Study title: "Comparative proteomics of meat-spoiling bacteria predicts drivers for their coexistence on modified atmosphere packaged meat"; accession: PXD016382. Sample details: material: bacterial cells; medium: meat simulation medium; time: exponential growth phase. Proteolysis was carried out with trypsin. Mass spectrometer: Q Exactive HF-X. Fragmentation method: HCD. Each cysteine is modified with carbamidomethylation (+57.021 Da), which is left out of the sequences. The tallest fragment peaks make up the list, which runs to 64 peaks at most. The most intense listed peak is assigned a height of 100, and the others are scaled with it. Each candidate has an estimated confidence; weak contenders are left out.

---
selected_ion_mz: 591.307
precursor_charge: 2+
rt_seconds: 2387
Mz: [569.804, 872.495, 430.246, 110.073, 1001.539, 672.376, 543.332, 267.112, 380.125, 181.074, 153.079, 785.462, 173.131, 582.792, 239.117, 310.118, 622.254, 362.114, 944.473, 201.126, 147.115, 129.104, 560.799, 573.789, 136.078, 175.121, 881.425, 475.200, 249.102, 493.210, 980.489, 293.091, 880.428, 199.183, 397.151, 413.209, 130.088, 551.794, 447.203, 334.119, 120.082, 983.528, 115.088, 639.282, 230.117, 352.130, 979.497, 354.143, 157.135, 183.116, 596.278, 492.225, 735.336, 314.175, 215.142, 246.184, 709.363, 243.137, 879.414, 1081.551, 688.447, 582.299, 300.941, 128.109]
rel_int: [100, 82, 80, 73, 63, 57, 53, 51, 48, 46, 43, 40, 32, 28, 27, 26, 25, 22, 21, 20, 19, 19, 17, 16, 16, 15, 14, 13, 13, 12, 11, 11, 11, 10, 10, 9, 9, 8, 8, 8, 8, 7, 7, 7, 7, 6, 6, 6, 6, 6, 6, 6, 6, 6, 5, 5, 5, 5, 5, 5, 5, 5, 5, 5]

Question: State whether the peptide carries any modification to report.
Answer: Yes. Modification entry: carbamylation on the N-terminus.

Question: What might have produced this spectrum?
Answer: (+43.01)-HESLELPASR
How sure: fairly high, 90%

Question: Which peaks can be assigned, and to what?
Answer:
175.121,y1
430.246,y4
543.332,y5
672.376,y6
785.462,y7
872.495,y8
1001.539,y9
181.074,b1
310.118,b2
397.151,b3
639.282,b5
983.528,y9-H2O
492.225,b4-H2O
153.079,a1
582.299,p-H2O++
582.792,p-NH3++
173.131,SL-CO internal
183.116,SL-H2O internal
201.126,SL internal
215.142,LE-CO internal
243.137,LE internal
110.073,immonium H